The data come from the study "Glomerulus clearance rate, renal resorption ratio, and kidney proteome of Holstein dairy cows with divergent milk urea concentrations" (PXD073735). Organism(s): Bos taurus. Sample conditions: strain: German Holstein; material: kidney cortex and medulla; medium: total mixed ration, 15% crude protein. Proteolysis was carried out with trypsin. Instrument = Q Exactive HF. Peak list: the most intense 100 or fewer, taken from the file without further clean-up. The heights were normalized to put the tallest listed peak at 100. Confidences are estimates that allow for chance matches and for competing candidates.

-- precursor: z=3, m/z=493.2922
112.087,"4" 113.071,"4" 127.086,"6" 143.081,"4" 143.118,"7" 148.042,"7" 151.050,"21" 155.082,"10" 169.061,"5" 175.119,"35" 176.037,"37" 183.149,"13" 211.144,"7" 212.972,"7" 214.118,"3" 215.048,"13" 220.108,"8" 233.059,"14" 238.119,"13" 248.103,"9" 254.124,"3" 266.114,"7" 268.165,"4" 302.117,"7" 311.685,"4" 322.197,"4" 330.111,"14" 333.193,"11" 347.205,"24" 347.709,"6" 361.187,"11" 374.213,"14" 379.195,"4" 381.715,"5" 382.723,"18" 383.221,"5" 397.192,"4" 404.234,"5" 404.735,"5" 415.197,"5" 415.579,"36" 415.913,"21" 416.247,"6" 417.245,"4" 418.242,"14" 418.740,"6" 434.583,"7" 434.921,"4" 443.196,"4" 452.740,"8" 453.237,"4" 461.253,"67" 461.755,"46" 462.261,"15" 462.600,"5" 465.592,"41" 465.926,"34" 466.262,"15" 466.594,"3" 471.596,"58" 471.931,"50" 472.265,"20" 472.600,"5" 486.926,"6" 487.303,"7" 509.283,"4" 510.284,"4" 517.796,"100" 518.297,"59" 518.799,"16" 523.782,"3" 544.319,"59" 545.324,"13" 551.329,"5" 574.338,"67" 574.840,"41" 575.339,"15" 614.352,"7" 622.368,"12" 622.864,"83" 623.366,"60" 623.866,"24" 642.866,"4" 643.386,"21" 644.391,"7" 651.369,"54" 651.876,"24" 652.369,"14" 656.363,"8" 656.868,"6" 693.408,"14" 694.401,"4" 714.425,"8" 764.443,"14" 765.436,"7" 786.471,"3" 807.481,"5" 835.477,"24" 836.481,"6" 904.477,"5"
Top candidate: TRPPVAAAAVGLAQR
Chance of being right: 99%
Alternative assignments: none found
Modifications: none
Calculated monoisotopic mass: 1476.8525 Da
Share of listed intensity explained: 20%
Bonds covered: 9 of 14
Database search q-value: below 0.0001
Source protein: Medium-chain specific acyl-CoA dehydrogenase, mitochondrial (ACADM, Q3SZB4)
Protein positions: 280-294
Measured neutral mass: 1476.855 Da
Assigned peaks:
112.087 imm R-NH3
175.119 y1
214.118 internal AAA
268.165 internal PVA
311.685 b6²⁺
322.197 y6²⁺
347.205 b7²⁺
347.709 b7²⁺ 13C
374.213 y3
382.723 b8²⁺
418.242 b9²⁺
418.740 b9²⁺ 13C
487.303 y4
544.319 y5
545.324 y5 13C
551.329 b5
622.368 b6
643.386 y6
644.391 y6 13C
693.408 b7
714.425 y7
764.443 b8
807.481 a9
835.477 b9
836.481 b9 13C